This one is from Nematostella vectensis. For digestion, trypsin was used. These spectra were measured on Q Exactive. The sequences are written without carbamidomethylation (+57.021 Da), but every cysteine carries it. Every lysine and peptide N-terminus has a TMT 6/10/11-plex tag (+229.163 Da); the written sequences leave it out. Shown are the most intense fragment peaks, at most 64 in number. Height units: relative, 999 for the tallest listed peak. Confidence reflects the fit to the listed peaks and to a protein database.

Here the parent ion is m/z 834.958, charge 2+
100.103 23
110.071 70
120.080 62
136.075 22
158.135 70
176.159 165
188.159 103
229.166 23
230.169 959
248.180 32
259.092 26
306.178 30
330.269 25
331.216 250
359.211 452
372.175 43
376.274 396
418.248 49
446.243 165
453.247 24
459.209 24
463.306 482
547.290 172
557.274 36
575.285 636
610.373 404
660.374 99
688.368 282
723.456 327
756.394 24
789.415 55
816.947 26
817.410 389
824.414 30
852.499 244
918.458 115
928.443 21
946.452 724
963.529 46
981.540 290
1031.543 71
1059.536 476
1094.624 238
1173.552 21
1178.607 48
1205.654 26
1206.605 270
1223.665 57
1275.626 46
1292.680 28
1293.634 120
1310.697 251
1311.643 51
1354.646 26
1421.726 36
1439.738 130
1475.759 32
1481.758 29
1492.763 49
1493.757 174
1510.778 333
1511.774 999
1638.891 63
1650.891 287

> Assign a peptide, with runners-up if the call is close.
ESEIEELFSK
Probability: 99%
Alternative assignments: none close

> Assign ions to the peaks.
376.274 y1, 463.306 y2, 610.373 y3, 723.456 y4, 852.499 y5, 981.540 y6, 1094.624 y7, 1223.665 y8, 1310.697 y9, 359.211 b1, 446.243 b2, 575.285 b3, 688.368 b4, 817.410 b5, 946.452 b6, 1059.536 b7, 1206.605 b8, 1293.634 b9, 963.529 y6-H2O, 1205.654 y8-H2O, 1292.680 y9-H2O, 557.274 b3-H2O, 928.443 b6-H2O, 1275.626 b9-H2O, 331.216 a1, 418.248 a2, 547.290 a3, 660.374 a4, 789.415 a5, 918.458 a6, 1031.543 a7, 1178.607 a8, 259.092 internal EE, 372.175 internal EIE, 459.209 internal SEIE, 120.080 F immonium, 230.169 cleaved tag

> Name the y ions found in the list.
y1, y2, y3, y4, y5, y6, y7, y8 and y9.

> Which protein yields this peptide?
RRM domain-containing protein (NEMVEDRAFT_v1g189386, A7SFY3), residues 707 to 716 (other genes whose proteins hold it: 1).

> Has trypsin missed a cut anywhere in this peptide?
Missed sites: 0.

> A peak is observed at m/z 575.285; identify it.
The ion b3 gives the peak at m/z 575.285; it corresponds to the first 3 residues (ESE), charge 1+.